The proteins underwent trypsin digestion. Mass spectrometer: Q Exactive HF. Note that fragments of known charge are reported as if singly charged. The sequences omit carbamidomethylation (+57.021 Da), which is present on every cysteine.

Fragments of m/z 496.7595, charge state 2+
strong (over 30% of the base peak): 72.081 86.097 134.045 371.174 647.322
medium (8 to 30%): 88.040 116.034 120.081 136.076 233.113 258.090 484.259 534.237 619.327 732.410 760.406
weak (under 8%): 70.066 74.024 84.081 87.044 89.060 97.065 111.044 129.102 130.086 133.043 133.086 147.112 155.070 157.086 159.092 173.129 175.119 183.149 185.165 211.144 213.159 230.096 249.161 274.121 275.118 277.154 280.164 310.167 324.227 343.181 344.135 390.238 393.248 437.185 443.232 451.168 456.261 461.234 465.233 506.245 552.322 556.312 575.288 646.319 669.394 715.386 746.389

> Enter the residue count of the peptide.
8 residues.

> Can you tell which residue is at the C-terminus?
Aspartate, D.

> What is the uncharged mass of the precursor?
M = (m/z − 1.00728) × 2 = 991.504 Da.

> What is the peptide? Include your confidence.
LPCIYLVD - 98%

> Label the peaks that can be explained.
y1+ (134.045); y2+ (233.113); b2+ (211.144); b3+ (371.174); b4+ (484.259); b5+ (647.322); b6+ (760.406); y1-H2O+ (116.034); a2+ (183.149); a3+ (343.181); a4+ (456.261); a5+ (619.327); a6+ (732.410); internal LV-CO (185.165); internal LV (213.159); internal PC-CO (230.096); internal IY-CO (249.161); internal PC (258.090); internal CI (274.121); internal IY (277.154); internal IYL (390.238); internal CIY (437.185); internal PCIY (534.237); internal PCIYLV (746.389); imm(P) (70.066); imm(V) (72.081); imm(L/I) (86.097); imm(D) (88.040); imm(C(cam)) (133.043); imm(Y) (136.076)

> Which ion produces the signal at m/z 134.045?
The peak at m/z 134.045 is the ion y1+, which here means the last residue (D), charge 1+.

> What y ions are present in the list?
y1 and y2.

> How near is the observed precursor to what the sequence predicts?
From the calculated m/z, 496.7597, an error of -0.4 ppm follows.